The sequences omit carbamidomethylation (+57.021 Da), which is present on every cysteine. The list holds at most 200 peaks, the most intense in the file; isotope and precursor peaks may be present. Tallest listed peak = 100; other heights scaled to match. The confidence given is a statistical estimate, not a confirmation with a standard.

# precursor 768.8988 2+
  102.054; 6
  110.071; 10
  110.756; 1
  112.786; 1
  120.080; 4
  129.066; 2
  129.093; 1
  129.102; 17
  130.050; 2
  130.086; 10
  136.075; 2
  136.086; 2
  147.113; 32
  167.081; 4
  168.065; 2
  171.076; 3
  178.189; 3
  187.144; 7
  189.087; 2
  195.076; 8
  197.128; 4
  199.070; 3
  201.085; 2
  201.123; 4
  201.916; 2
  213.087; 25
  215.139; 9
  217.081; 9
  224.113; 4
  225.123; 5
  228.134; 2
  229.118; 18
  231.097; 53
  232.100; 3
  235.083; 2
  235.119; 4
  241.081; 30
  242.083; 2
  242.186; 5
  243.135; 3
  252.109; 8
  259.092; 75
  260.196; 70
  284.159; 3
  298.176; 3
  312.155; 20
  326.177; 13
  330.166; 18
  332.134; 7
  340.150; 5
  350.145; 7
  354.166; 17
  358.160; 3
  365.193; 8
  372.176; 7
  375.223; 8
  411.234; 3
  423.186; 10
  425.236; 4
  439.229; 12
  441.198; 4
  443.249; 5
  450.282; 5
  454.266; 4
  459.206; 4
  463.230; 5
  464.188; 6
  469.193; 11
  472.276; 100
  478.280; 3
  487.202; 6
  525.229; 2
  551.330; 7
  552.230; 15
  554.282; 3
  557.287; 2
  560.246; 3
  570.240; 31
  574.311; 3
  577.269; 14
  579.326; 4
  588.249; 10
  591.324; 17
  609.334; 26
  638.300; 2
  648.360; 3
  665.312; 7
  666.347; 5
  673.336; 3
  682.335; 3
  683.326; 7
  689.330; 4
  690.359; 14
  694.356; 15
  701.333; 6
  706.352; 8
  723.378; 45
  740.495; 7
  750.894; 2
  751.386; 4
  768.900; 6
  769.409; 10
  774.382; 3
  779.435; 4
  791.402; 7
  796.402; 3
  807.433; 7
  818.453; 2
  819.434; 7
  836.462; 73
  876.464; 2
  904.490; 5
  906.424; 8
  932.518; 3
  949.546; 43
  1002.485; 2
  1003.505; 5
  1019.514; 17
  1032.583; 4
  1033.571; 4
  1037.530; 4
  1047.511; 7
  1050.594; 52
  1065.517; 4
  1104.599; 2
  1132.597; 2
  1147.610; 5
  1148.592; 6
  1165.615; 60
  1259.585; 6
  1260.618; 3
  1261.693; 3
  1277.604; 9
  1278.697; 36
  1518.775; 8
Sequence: EELDTLLNHPDIK
Est. probability: 0.99
Modified residues: none | Share of listed intensity explained: 78% | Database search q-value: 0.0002 | Measured neutral mass: 1535.783 Da | Order not shown by the fragments: none
Fragment ions: y4 = 472.276; b2 = 259.092; y7 = 836.462; y2 = 260.196; y10 = 1165.615; a2 = 231.097; y9 = 1050.594; y6 = 723.378; y8 = 949.546; y11 = 1278.697; y1 = 147.113; b5-H2O = 570.240; b2-H2O = 241.081; y5 = 609.334; PD internal = 213.087; LDT-H2O internal = 312.155; LD internal = 229.118; LDT internal = 330.166; y1-H2O = 129.102; y5-H2O = 591.324; b3-H2O = 354.166; b4-H2O = 469.193; imm(H) = 110.071; b5 = 588.249; y1-NH3 = 130.086; DT internal = 217.081; TL internal = 215.139; b11 = 1277.604; NH internal = 252.109; y3 = 375.223; LNH internal = 365.193; y6-NH3 = 706.352; TL-CO internal = 187.144; y7-NH3 = 819.434; b3 = 372.176; b9-H2O = 1047.511; HPD internal = 350.145; b6-H2O = 683.326; b6 = 701.333; a1 = 102.054; b11-H2O = 1259.585; b4 = 487.202; y10-NH3 = 1148.592; precursor^2 = 768.900; NHPD internal = 464.188; HPDI internal = 463.230; LDTL internal = 443.249; y2-H2O = 242.186; y10-H2O = 1147.610; EL-H2O internal = 225.123; ELD-H2O internal = 340.150; b9 = 1065.517; LD-CO internal = 201.123; a4 = 459.206; HP internal = 235.119; NH-CO internal = 224.113; y4-H2O = 454.266; TL-H2O internal = 197.128; y9-H2O = 1032.583; y9-NH3 = 1033.571; a9 = 1037.530; b7-H2O = 796.402; ELD internal = 358.160; y10-H2O^2 = 574.311; y8-NH3 = 932.518; DT-H2O internal = 199.070; a6 = 673.336; EL internal = 243.135; a2 iso1 = 232.100; b2-H2O iso1 = 242.083; y7-H2O = 818.453; LN internal = 228.134; DT-CO internal = 189.087

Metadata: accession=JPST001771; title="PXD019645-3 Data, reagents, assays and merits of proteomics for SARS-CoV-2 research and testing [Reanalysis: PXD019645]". Conditions of this sample: material: cells. Digestion enzyme: trypsin. Acquisition was done on Orbitrap Fusion Lumos.